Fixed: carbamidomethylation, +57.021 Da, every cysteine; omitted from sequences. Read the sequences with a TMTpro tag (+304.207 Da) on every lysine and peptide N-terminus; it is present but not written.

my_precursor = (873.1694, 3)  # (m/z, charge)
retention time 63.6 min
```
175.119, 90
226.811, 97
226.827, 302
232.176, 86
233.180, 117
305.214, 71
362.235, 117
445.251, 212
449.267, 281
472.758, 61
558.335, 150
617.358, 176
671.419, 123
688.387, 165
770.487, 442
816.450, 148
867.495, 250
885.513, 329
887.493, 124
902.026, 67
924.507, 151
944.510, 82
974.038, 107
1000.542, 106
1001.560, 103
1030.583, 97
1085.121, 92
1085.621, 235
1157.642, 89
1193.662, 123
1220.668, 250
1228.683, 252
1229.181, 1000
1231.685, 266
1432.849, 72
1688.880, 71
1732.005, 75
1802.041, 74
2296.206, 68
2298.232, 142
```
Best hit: GSPAAQAGLQKDDVIIGVNR
Confidence in the match: 0.99
Modifications: only the fixed ones | Monoisotopic mass: 2616.4844 Da | Explained intensity: 54% | Cleavages seen: 15 of 19 | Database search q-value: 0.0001 | Stretches of unproven order: P3-A4, L9-Q10, G17-N19
Assigned peaks:
mz,ion
175.119,y(1)
305.214,intact tag
362.235,b(1)
445.251,y(4)
449.267,b(2)
558.335,y(5)
617.358,b(4)
671.419,y(6)
688.387,b(5)
770.487,y(7)
816.450,b(6)
867.495,precursor-NH3^3
885.513,y(8)
887.493,b(7)
924.507,b(13)^2
944.510,b(8)
974.038,b(14)^2
1000.542,y(9)
1030.583,b(15)^2
1085.121,y(18)^2
1085.621,y(18)^2 iso1
1432.849,y(10)
1802.041,y(14)

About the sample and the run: The protein sample was treated with trypsin for digestion. The measurements were made on Orbitrap Fusion Lumos.